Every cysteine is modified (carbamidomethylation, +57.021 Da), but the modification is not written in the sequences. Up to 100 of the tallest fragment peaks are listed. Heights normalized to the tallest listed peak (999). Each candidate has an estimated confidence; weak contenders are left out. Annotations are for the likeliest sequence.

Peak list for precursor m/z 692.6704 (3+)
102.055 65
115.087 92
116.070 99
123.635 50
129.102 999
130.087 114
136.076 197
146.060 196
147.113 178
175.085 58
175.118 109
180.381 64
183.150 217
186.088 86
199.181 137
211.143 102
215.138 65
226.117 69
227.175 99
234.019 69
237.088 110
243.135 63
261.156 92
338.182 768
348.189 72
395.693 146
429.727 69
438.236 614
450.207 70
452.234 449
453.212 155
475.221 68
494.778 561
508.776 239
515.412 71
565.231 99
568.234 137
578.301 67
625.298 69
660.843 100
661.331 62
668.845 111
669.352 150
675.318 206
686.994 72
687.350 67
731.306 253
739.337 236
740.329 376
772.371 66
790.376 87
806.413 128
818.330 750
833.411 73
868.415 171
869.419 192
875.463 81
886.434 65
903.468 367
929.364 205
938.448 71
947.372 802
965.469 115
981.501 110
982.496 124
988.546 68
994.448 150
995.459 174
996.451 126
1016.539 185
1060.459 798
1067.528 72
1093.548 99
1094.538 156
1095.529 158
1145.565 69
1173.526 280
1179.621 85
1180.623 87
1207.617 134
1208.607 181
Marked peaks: 175.12 (y(1) +R); 338.18 (y(2) +Y); 453.21 (y(3) +D); 568.23 (y(4) +D); 731.31 (y(5) +Y); 818.33 (y(6) +S); 947.37 (y(7) +E); 1060.46 (y(8) +I); 1173.53 (y(9) +I); 450.21 (b(4)); 578.30 (b(5) +K); 790.38 (b(7) +DP); 395.69 (b(7)^2+); 903.47 (b(8) +I); 452.23 (b(8)^2+); 1016.54 (b(9) +I); 508.78 (b(9)^2+); 929.36 (y(7)-H2O); 675.32 (b(6)-H2O); 772.37 (b(7)-H2O); 886.43 (b(8)-NH3); 875.46 (a(8)); 988.55 (a(9)); 686.99 (precursor-NH3^3+); 183.15 (internal PI-CO); 199.18 (internal II-CO); 211.14 (internal PI); 215.14 (internal IE-CO); 227.18 (internal II); 243.14 (internal IE); 102.06 (imm E); 136.08 (imm Y)
Match: KGTM(diox)KDPIIIESYDDYR
Confidence: strong, 85%
Modified residues: dioxidation on M4; Formula: C90H142N22O32S; Theoretical neutral mass: 2074.9881 Da; Precursor error: +0.6 ppm; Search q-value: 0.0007; Protein: Cytochrome c oxidase subunit 4, mitochondrial (COX4, P04037); Position in protein: 91-107

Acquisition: Derived from Saccharomyces cerevisiae. Sample conditions: material: mitochondria. The protease here was trypsin. Source instrument: Orbitrap Exploris 480.